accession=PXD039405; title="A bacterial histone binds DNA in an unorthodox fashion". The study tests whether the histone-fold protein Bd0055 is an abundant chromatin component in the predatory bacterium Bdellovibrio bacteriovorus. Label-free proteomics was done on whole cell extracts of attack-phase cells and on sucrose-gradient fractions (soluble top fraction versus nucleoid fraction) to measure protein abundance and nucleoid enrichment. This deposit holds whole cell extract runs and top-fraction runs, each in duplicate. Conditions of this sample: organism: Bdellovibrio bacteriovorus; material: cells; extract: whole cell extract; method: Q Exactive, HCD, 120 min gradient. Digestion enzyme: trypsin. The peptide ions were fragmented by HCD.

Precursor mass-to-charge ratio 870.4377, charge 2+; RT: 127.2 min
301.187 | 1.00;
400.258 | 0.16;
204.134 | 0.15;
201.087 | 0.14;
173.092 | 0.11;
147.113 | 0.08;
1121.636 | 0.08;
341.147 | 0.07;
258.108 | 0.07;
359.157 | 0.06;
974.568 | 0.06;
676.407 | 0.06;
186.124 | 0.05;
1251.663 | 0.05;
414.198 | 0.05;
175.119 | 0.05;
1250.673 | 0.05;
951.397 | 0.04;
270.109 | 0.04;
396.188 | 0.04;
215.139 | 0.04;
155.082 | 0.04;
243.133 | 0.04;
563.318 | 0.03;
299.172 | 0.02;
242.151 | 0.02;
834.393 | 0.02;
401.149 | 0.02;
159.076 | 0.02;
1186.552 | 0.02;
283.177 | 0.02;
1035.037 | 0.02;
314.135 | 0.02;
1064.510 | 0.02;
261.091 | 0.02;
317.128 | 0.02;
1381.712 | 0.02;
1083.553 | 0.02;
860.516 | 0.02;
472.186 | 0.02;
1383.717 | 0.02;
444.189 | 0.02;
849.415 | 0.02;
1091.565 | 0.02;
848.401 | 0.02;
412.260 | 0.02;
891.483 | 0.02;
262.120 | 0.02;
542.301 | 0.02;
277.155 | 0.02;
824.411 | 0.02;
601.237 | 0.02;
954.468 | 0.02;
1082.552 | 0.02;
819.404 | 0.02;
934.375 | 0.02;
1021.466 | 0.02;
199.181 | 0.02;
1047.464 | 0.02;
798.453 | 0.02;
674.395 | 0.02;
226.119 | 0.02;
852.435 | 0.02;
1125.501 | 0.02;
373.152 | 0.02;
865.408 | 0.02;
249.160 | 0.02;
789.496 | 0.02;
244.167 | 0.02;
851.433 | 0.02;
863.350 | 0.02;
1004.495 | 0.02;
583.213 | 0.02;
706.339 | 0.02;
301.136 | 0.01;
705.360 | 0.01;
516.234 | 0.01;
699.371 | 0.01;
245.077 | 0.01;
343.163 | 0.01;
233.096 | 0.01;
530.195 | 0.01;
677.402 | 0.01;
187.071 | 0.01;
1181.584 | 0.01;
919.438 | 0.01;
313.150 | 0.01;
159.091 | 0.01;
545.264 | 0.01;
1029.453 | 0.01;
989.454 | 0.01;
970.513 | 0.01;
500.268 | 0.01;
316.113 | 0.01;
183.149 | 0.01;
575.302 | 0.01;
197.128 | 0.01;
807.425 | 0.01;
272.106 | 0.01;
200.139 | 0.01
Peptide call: AEGTMEFNALLYVPGK (0.99)
Mods: none; Monoisotopic mass: 1738.8600 Da; Explained intensity: 65%; Backbone bonds with an ion: 14 of 15; Species: Bdellovibrio bacteriovorus; Precursor neutral mass: 1738.861 Da; Order not fixed by the main ion series: A1-E2
Labelled peaks:
- y1, 147.113
- int. PG, 155.082
- int. GT, 159.076
- a2, 173.092
- y2-H2O, 186.124
- int. EG, 187.071
- int. VP, 197.128
- b2, 201.087
- y2, 204.134
- int. TM, 233.096
- int. LY-CO, 249.160
- b3, 258.108
- int. ME, 261.091
- int. FN, 262.120
- int. LY, 277.155
- y3-H2O, 283.177
- int. NAL, 299.172
- y3, 301.187
- b4-H2O, 341.147
- b4, 359.157
- y4, 400.258
- b5-H2O, 472.186
- y5, 563.318
- y6, 676.407
- y8, 860.516
- b9, 951.397
- y9, 974.568
- y10, 1121.636
- y11, 1250.673
- y12, 1381.712